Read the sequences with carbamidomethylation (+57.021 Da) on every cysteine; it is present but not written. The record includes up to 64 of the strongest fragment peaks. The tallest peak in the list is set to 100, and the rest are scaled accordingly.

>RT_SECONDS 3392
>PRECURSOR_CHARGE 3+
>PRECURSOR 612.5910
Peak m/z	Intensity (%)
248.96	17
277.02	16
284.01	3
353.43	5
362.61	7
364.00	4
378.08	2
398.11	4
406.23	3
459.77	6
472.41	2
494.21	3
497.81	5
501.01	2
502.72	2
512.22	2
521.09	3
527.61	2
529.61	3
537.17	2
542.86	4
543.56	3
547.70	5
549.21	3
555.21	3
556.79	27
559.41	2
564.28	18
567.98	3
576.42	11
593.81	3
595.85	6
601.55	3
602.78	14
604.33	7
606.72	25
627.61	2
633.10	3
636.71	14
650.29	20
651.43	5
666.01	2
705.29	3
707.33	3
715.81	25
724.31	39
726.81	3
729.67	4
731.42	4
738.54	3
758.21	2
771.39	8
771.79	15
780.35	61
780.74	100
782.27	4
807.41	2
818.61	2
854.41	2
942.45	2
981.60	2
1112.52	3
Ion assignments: 564.28 (y5+), 724.31 (y6+ +C), 398.11 (y7++ +A), 650.29 (y11++), 715.81 (y12++ +M), 780.74 (y13++ +E), 406.23 (b3+ +YIE), 537.17 (b4+ +M), 1112.52 (b9+), 556.79 (b9++), 636.71 (b10++ +C), 771.79 (y13-NH3++ or y13-H2O++), 606.72 (p-H2O+++)
Match: YIEMDKCTACGECAK (firm)
Formula: C73H118N20O27S4
Monoisotopic mass: 1834.7358 Da
Matched intensity: 53%
Bonds covered: 6 of 14
Neutral mass: 1834.751 Da

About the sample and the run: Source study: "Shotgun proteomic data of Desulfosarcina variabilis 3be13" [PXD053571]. In terms of species, the sample is from Desulfosarcina variabilis str. Montpellier. Experimental condition: strain: 3be13; material: cell pellet. Digestion of the proteins employed trypsin. For these measurements the instrument was Bruker Daltonics amaZon series. MS2 resolution: low (0.5 m/z tolerance).